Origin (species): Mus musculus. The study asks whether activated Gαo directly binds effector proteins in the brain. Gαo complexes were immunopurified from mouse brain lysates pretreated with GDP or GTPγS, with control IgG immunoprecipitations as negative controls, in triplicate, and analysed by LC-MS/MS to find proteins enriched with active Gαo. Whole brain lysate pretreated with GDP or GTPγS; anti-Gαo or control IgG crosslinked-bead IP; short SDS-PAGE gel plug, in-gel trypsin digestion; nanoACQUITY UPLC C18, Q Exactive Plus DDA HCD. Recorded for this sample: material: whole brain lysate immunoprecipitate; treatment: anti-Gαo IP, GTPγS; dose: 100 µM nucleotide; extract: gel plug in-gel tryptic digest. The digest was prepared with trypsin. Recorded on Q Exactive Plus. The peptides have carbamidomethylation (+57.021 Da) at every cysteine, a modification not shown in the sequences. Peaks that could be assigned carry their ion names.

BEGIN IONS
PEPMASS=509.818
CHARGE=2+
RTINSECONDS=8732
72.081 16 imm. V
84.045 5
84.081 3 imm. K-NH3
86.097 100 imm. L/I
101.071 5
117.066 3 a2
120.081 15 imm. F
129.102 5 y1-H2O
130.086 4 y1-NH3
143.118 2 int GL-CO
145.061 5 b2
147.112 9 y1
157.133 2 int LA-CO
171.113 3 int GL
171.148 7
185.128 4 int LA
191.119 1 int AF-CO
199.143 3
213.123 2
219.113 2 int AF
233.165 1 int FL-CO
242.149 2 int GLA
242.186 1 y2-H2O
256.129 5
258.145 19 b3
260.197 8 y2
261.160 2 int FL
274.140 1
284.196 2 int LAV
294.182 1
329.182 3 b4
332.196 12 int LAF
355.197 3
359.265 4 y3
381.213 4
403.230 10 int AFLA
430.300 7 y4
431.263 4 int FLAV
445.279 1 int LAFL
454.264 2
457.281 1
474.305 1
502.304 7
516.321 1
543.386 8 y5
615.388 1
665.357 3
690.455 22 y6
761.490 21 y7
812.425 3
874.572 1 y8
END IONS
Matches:
* SGLAFLAVIK, probability 0.99
Modified residues: none; Formula: C49H83N11O12; Calculated monoisotopic mass: 1017.6223 Da; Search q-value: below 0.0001; From protein: Calmin (Clmn, Q8C5W0); Residues: 217-226; Precursor neutral mass: 1017.621 Da